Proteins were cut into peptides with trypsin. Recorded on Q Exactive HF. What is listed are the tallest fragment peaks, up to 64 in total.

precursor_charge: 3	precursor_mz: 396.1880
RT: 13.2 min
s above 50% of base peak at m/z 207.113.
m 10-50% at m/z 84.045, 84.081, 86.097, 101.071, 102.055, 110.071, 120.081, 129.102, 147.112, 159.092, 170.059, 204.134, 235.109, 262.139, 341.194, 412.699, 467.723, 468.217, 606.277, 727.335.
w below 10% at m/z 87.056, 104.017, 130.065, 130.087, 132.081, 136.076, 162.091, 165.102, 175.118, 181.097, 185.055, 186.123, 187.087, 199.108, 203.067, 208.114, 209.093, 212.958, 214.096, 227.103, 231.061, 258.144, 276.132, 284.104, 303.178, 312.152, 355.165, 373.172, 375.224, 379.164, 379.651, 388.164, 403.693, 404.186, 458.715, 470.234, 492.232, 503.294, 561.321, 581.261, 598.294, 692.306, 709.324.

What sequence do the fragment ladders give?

Precursor: m/z 396.1880; charge: 3+; neutral mass: 1185.542 Da.

y ions, from the C-terminus, starting at water plus a proton (19.018):
y1 147.112: +128.094 = K
y2 204.134: +57.022 = G
y3 341.194: +137.060 = H
y4 470.234: +129.040 = E
y5 598.294: +128.060 = Q
y6 727.335: +129.041 = E
From the final y ion to the full peptide (MH+): 459.21 = an unresolved gap

So far the sequence reads [459.21]EQEHGK, with masses in place of the unread parts.

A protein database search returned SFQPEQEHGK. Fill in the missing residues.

SFQP accounts for the 459.21 gap (calc. 459.212).
The peptide's calculated mass is 1185.541 Da.

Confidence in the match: high, 99%
Peak identities: 207.113 a2+, 101.071 imm(Q), 412.699 y7++, 467.723 y8-H2O++, 120.081 imm(F), 468.217 y8-NH3++, 129.102 y1-H2O+, 204.134 y2+, 84.081 imm(K-NH3), 84.045 imm(E-H2O), 110.071 imm(H), 235.109 b2+, 341.194 y3+, 147.112 y1+, 727.335 y6+, 102.055 imm(E), 209.093 int. PE-H2O, 355.165 y6-H2O++, 598.294 y5+, 208.114 a2+ isotope, 199.108 int. PE-CO, 470.234 y4+, 581.261 y5-NH3+, 130.087 y1-NH3+, 709.324 y6-H2O+, 276.132 int. FQ, 227.103 int. PE, 403.693 y7-H2O++, 404.186 y7-NH3++, 186.123 y2-H2O+